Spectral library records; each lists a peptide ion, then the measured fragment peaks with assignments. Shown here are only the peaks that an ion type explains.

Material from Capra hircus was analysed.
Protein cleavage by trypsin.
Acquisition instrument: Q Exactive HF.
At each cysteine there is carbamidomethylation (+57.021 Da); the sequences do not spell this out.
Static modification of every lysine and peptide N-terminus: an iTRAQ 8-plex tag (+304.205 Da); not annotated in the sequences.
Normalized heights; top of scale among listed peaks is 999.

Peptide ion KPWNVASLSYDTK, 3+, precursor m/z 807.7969
136.08	241	immonium Y
305.21	520	tag ion
369.26	999	b1^2+
398.18	485	internal PWN
451.32	481	y1
552.36	418	y2
567.85	928	b4^2+
617.38	468	b5^2+
652.89	352	b6^2+
687.41	235	b7-H2O^2+
696.41	196	b7^2+
737.50	870	b1
917.48	288	y5
1117.61	189	y7
Est. probability: 0.99

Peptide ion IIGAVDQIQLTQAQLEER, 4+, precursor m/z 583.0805
101.07	439	immonium Q
129.07	105	internal GA
171.11	85	internal IG
175.12	258	y1
200.10	73	internal QA
214.16	126	internal QI-CO
230.11	78	internal TQ
242.15	187	internal QI
244.09	327	internal DQ
304.16	240	y2
343.16	119	internal VDQ
390.30	142	a1
418.29	999	b1
433.20	151	y3
531.38	184	b2
546.29	226	y4
588.40	425	b3
631.44	80	a4
657.32	86	y5-NH3
659.44	410	b4
674.35	165	y5
745.38	306	y6
758.51	95	b5
856.42	89	y7-NH3
873.43	156	y7
974.49	236	y8
1001.59	135	b7
1087.57	161	y9
1215.63	96	y10
Est. probability: 0.99